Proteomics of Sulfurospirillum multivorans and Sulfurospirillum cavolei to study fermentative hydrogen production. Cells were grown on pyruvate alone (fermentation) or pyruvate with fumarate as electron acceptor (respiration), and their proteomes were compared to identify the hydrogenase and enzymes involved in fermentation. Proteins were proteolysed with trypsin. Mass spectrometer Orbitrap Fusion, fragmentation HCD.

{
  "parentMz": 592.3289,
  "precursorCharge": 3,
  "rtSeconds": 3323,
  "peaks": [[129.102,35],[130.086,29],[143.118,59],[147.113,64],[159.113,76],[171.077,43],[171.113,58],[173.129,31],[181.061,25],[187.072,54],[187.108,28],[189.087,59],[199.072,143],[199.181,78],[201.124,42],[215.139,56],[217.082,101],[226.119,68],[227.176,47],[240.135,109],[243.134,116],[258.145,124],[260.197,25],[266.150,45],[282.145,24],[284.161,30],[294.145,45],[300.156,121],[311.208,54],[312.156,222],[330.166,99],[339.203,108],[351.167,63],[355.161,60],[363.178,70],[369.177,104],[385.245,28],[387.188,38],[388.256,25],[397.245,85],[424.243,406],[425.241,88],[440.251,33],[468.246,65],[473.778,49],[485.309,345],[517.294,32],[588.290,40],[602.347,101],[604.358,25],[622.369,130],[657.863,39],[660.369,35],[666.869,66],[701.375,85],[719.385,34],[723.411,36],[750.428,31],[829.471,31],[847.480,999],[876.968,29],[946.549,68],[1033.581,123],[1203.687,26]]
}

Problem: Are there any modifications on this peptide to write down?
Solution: None.

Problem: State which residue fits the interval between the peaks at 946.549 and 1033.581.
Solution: The observed gap, 87.032, agrees with the residue mass of serine (S), 87.032.

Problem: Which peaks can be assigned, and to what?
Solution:
mz,ion
129.102,y(1)-H2O
130.086,y(1)-NH3
143.118,int GL-CO
147.113,y(1)
159.113,int SV-CO
171.113,int GL
173.129,int SL-CO
187.072,int EG
187.108,int SV
189.087,a(2)
199.072,b(2)-H2O
199.181,int LL-CO
201.124,int SL
215.139,int LE-CO
217.082,b(2)
226.119,int PQ
227.176,int LL
240.135,int GLS-H2O
243.134,int LE
258.145,int GLS
260.197,y(2)
266.150,int SVP-H2O
282.145,int LEG-H2O
284.161,int SVP
300.156,int LEG
312.156,b(3)-H2O
330.166,b(3)
339.203,int PGAI
363.178,int PQH
387.188,int EGLS
388.256,y(4)
397.245,int LSVP
424.243,y(8)++
425.241,b(4)-H2O
473.778,y(9)++
485.309,y(5)
517.294,y(10)++
588.290,int PQHPGA
602.347,y(12)++
622.369,y(6)
657.863,y(13)-H2O++
666.869,y(13)++
723.411,y(14)++
750.428,y(7)
847.480,y(8)
946.549,y(9)
1033.581,y(10)
1203.687,y(12)

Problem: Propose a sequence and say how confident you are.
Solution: ESLLEGLSVPQHPGAIK (99%)

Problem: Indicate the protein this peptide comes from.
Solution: C4-dicarboxylate ABC transporter substrate-binding protein (CFH80_08390, A0A2D3WDG8, Sulfurospirillum cavolei), residues 275 to 291; number of other genes with the same peptide: 1.

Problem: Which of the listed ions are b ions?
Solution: b2 and b3.